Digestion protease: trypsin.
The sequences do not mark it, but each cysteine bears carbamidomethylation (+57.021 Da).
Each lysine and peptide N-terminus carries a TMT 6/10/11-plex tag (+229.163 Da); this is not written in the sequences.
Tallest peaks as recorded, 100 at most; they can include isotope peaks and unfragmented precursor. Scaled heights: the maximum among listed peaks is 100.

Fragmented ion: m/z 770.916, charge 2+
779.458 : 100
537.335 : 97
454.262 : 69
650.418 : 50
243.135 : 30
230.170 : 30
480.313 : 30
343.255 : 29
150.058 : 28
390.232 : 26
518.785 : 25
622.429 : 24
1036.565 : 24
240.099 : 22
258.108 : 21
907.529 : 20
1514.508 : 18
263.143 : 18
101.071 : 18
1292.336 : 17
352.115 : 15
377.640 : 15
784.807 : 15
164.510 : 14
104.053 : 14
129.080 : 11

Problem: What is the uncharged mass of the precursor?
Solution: The value is 1539.817 Da, the product of (m/z − 1.00728) and 2.

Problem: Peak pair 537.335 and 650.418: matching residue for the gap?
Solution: A difference of 113.083 is observed; it matches leucine or isoleucine (L/I), residue mass 113.084.

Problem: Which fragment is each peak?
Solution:
150.058	y1+
263.143	y2+
343.255	b1+
480.313	b2+
537.335	b3+
650.418	b4+
779.458	b5+
390.232	b5++
907.529	b6+
454.262	b6++
1036.565	b7+
518.785	b7++
240.099	int. EQ-H2O
243.135	int. LE
258.108	int. EQ
101.071	immonium Q
104.053	immonium M
230.170	whole tag

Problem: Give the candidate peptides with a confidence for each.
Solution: IHGLEQELELM
Est. probability: 99%

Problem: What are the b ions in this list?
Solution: b1, b2, b3, b4, b5, b6 and b7.

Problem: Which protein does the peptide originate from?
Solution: 5-azacytidine-induced protein 2 (AZI2, Q9H6S1), residues 169 to 179.

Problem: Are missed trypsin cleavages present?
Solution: No missed cleavages.

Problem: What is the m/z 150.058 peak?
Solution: What appears at m/z 150.058 is y1+, namely the last residue (M), charge 1+.